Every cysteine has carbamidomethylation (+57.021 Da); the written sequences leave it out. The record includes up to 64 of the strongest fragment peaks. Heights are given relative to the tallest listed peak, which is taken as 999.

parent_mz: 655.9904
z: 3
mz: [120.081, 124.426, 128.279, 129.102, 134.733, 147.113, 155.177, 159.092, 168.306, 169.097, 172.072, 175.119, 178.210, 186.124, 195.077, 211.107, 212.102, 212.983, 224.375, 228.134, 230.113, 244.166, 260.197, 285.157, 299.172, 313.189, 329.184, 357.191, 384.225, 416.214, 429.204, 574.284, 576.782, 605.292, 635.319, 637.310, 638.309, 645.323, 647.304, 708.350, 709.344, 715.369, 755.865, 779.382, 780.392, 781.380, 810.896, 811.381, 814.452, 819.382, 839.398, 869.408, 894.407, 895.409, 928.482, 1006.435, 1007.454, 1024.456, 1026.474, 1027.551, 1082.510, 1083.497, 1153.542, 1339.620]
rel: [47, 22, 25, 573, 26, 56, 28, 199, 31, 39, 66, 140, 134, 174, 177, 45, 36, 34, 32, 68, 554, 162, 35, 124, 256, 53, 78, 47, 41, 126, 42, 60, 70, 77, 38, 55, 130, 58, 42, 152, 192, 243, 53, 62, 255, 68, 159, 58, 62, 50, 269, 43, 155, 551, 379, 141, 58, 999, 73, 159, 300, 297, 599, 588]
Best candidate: TQVQAVWAGWGHASENPK
ID confidence: 99%
PTMs: none
Error: +0.0 ppm
Explained intensity: 38%
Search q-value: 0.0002
Observed mass: 1964.949 Da
Fragment ions:
ion	m/z
y1-H2O+	129.102
y1+	147.113
immonium W	159.092
b2-H2O+	212.102
b2+	230.113
y2+	244.166
int VQA	299.172
b3+	329.184
int AVW	357.191
y5+	574.284
y6+	645.323
y8+	839.398
y10+	1082.510
y11+	1153.542
y12+	1339.620

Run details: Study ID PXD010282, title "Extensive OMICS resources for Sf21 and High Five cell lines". Species listed for the study: Spodoptera frugiperda and Trichoplusia ni. Recorded for this sample: strain: High Five; material: cells; extract: tryptic peptides, high pH reversed-phase prefractionated; method: MaxQuant Andromeda peak list, HCD FTMS. The protease here was trypsin. Peaks come from MaxQuant's processed lists, in which most multiply charged fragments are given as 1+.